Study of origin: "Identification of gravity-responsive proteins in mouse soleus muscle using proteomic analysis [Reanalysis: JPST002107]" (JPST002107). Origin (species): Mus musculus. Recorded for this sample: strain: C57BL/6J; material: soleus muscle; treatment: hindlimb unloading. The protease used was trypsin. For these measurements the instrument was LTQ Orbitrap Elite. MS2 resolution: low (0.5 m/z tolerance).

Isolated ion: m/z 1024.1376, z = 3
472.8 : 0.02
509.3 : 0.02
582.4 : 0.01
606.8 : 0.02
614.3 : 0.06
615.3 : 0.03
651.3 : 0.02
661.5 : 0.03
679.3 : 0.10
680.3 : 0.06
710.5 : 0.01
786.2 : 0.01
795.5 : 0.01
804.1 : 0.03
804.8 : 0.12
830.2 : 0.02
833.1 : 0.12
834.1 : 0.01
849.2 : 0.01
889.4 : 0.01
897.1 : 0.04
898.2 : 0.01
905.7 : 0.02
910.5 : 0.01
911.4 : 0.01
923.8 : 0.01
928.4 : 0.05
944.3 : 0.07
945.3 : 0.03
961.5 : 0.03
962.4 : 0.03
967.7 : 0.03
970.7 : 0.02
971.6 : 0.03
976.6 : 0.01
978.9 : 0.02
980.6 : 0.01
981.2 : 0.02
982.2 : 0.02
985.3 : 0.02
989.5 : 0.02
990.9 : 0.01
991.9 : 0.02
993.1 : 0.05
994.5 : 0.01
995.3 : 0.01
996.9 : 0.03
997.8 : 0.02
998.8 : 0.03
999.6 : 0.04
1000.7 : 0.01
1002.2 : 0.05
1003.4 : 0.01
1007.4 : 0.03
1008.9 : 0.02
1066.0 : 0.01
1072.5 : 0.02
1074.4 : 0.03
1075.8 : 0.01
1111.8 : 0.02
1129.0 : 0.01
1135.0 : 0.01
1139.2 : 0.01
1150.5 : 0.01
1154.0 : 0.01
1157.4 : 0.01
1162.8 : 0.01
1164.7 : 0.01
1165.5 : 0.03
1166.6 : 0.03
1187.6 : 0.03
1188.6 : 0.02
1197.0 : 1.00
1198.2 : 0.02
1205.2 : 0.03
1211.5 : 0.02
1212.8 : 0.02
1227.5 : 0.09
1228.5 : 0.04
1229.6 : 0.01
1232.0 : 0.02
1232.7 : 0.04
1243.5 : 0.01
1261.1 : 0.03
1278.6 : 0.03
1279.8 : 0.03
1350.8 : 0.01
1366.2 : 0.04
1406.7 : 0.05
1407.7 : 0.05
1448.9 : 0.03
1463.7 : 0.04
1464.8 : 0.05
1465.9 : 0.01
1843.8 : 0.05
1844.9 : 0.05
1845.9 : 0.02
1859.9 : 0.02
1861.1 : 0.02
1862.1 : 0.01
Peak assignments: 614.3 (y6); 1227.5 (y13); 804.8 (y17^2+); 833.1 (y18^2+); 897.1 (y19^2+); 1197.0 (y25^2+); 1261.1 (y27^2+); 679.3 (b8); 1074.4 (b12); 1278.6 (b14); 1406.7 (b15); 1463.7 (b16); 1843.8 (b20); 978.9 (b21^2+); 1007.4 (b22^2+); 1187.6 (y25-18^2+); 651.3 (a8); 615.3 (y6 iso1); 680.3 (b8 iso1); 1228.5 (y13 iso1); 1279.8 (b14 iso1); 1407.7 (b15 iso1); 1844.9 (b20 iso1)
First choice: GLPGP(ox)P(ox)GAP(ox)GPQGFQGPPGEP(ox)GEP(ox)GGSGPMGPR (0.25); GLP(ox)GPP(ox)GAP(ox)GPQGFQGPPGEPGEP(ox)GGSGPM(ox)GPR (0.05); another sequence or form (0.70)
These differ only in where the modification sits.